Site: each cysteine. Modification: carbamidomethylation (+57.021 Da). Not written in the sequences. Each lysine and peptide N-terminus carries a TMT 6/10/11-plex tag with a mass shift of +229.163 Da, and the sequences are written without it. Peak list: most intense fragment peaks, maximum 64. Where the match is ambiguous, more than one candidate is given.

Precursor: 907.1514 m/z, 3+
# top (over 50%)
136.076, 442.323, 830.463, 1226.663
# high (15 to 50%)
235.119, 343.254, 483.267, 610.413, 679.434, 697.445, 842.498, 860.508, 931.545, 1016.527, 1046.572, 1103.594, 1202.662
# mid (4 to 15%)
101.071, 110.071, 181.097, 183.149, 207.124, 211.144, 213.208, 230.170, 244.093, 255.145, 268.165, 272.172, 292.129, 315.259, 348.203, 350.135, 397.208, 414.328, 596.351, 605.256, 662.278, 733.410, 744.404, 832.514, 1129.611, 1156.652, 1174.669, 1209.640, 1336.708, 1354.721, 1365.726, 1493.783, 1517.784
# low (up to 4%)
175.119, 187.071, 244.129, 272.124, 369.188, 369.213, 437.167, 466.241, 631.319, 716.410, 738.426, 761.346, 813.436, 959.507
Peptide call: LVPASYADGVYQPLGEPHLPNPR (near certain)
Modified residues: only the fixed ones; Chemical formula: C122[13C]4H192N31[15N]O35; Intensity explained: 95%; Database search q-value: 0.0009; From protein: Dual oxidase 1 (DUOX1, Q9NRD9); Protein positions: 54-76; Organism: Homo sapiens; Order not fixed by the main ion series: P3-A4, P20-N21
Marked peaks:
101.07  Q immonium
110.07  H immonium
136.08  Y immonium
175.12  y(1)+
183.15  int(PL-CO)
187.07  int(AD)
207.12  int(PH-CO)
211.14  int(PL)
230.17  whole tag
235.12  int(PH)
244.09  int(ADG)
255.15  y(2)-NH3+
268.17  int(VPA)
272.12  int(DGV)
272.17  y(2)+
292.13  int(YQ)
315.26  a(1)+
343.25  b(1)+
348.20  int(PHL)
350.14  int(YAD)
369.19  y(3)-NH3+
397.21  int(PLGE)
414.33  a(2)+
437.17  int(SYAD)
442.32  b(2)+
466.24  y(4)-NH3+
483.27  y(4)+
596.35  y(5)+
605.26  int(PASYAD)
610.41  b(4)+
631.32  int(PLGEPH)
679.43  b(5)-H2O+
697.45  b(5)+
733.41  y(6)+
813.44  y(7)-NH3+
830.46  y(7)+
832.51  a(6)+
842.50  b(6)-H2O+
860.51  b(6)+
931.55  b(7)+
959.51  y(8)+
1016.53  y(9)+
1046.57  b(8)+
1103.59  b(9)+
1129.61  y(10)+
1174.67  a(10)+
1202.66  b(10)+
1209.64  y(11)-NH3+
1226.66  y(11)+
1336.71  y(12)-H2O+
1354.72  y(12)+
1365.73  b(11)+
1493.78  b(12)+
1517.78  y(13)+

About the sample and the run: The sample derives from Homo sapiens. Cleaved with trypsin. Spectrometer: Q Exactive HF-X. Note that fragments of known charge are reported as if singly charged.